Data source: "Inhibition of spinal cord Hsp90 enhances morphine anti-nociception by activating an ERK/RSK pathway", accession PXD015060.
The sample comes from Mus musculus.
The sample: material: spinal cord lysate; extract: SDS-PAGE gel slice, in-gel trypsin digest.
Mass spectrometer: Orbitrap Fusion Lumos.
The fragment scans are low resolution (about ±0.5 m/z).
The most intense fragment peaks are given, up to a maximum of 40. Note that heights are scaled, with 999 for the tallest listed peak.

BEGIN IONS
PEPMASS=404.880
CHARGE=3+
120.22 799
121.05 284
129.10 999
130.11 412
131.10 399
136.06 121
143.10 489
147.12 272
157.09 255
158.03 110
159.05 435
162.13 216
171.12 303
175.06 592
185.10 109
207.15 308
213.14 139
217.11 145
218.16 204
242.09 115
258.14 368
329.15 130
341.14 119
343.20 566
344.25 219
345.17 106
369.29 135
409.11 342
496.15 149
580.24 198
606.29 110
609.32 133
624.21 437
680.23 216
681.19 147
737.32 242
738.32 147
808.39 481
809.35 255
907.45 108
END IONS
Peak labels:
147.12,y1 +K
258.14,b2 +EK
329.15,b3 +A
496.15,b4 +S(ph)
680.23,b6 +AI
129.10,y1-H2O
217.11,y2-NH3
341.14,b7-H3PO4^2 or b6^2
Suggested sequence: EKAS(ph)AIVSLSK - moderate; else EKASAIVS(ph)LSK - very low
Same sequence; the site is what is uncertain.
Precursor neutral mass: 1211.618 Da